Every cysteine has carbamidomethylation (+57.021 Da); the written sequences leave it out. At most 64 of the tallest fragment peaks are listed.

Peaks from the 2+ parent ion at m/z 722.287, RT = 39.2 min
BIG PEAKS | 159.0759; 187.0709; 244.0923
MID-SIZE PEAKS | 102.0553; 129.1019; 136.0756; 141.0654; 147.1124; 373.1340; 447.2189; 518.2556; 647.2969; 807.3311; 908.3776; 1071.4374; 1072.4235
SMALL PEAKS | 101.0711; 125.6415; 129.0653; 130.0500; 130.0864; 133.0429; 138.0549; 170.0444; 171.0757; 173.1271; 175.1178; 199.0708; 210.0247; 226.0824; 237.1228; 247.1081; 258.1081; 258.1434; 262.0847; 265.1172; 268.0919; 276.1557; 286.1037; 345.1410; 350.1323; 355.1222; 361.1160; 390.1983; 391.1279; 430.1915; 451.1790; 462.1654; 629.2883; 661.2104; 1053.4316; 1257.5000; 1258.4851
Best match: DAGEYTCEAGNEK, 99%
Modified residues: only the fixed ones
Formula: C57H86N16O26S
Monoisotopic mass: 1442.5620 Da
Cleavages seen: 11 of 12
Neutral mass: 1442.559 Da
Order not shown by the fragments: D1-A2
Identified fragments: 147.1124: y1, 276.1557: y2, 390.1983: y3, 447.2189: y4, 518.2556: y5, 647.2969: y6, 807.3311: y7, 908.3776: y8, 1071.4374: y9, 1257.5000: y11, 187.0709: b2, 244.0923: b3, 373.1340: b4, 129.1019: y1-H2O, 130.0864: y1-NH3, 258.1434: y2-H2O, 430.1915: y4-NH3, 629.2883: y6-H2O, 1053.4316: y9-H2O, 226.0824: b3-H2O, 355.1222: b4-H2O, 159.0759: a2, 345.1410: a4, 101.0711: internal-AG-CO, 129.0653: internal-AG, 237.1228: internal-YT-CO, 247.1081: internal-YT-H2O, 258.1081: internal-AGE, 262.0847: internal-TC, 265.1172: internal-YT, 350.1323: internal-GEY, 361.1160: internal-CEA, 391.1279: internal-TCE, 451.1790: internal-GEYT, 462.1654: internal-TCEA, 102.0553: immonium E, 133.0429: immonium C(cam), 136.0756: immonium Y

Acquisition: Source species: Danio rerio. Proteomics of 6 day old zebrafish larvae comparing a stable C9orf72 knockdown line (C9-miR, synthetic miRNA) with wild-type siblings. The study asks how reduced C9orf72 function alters the larval proteome in an ALS/FTD model. Sample details: material: whole larvae; time: 6 days post fertilization. Proteolytic enzyme: trypsin. Source instrument: Q Exactive.